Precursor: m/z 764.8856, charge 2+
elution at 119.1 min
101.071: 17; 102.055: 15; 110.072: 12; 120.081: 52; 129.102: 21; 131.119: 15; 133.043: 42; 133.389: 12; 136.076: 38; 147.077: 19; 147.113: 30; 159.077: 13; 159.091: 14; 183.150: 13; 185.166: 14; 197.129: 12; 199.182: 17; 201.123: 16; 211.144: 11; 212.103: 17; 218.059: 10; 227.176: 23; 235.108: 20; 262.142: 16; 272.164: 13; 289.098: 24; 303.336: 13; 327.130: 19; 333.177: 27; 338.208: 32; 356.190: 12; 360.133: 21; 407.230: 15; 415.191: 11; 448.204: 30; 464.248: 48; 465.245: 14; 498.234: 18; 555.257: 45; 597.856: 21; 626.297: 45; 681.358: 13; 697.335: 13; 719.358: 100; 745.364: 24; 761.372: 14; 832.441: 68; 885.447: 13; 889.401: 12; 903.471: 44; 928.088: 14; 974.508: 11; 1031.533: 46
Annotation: y1 147.113; y2 262.142; y3 333.177; y4 448.204; y7 719.358; y8 832.441; y9 903.471; y10 974.508; y11 1031.533; b3 338.208; b4 498.234; b5 555.257; b6 626.297; b7 697.335; y1-H2O 129.102; a2 197.129; int GT 159.077; int LL-CO 199.182; int C(+57.02)G 218.059; int LL 227.176; int C(+57.02)GA 289.098; int C(+57.02)GAA 360.133; imm Q 101.071; imm C(cam) 133.043
Shortlist: {"(-17.03)-QLLC(+57.02)GAAIGTIDADK": "confident, 99%"}
Mass error: -2.4 ppm; Share of listed intensity explained: 58%; Bond coverage: 10 of 14; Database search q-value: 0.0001; Observed mass: 1527.757 Da; Stretches of unproven order: Q1-L3, G9-I11

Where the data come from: The enzyme used for digestion was trypsin. Fragmented using HCD.